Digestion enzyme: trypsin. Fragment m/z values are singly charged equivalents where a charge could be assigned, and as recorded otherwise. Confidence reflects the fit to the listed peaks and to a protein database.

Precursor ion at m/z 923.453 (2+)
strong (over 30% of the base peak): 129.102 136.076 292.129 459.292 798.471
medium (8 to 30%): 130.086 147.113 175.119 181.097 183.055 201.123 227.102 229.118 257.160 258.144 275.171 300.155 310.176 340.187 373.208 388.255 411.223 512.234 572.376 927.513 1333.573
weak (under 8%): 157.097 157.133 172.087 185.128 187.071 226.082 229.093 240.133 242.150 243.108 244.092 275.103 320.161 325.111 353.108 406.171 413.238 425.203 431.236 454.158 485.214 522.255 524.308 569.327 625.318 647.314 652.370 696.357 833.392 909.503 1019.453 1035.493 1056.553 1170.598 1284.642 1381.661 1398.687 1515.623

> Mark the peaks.
y(1) 147.11
y(2) 275.17
y(3) 388.26
y(4) 459.29
y(5) 572.38
y(7) 798.47
y(8) 927.51
y(9) 1056.55
y(10) 1170.60
y(11) 1284.64
y(12) 1398.69
b(2) 157.10
b(3) 320.16
y(1)-NH3 130.09
y(2)-H2O 257.16
y(2)-NH3 258.14
y(8)-H2O 909.50
y(12)-NH3 1381.66
a(2) 129.10
internal-IA-CO 157.13
internal-IA 185.13
internal-NE-H2O 226.08
internal-EP 227.10
internal-NN 229.09
internal-LQ 242.15
internal-QN 243.11
internal-NE 244.09
internal-YQ 292.13
internal-PEI 340.19
internal-YQN 406.17
internal-PEIA 411.22
internal-PEIAL 524.31
internal-PEIALQ 652.37
imm(Y) 136.08

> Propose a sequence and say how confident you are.
GVYQNNNEEPEIALQK
Match probability: 0.99

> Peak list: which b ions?
b2 and b3.

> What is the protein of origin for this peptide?
SFRICE_014714 (SFRICE_014714, A0A2H1WMC9, Spodoptera frugiperda), residues 171 to 186; it is shared, with other genes numbering 1.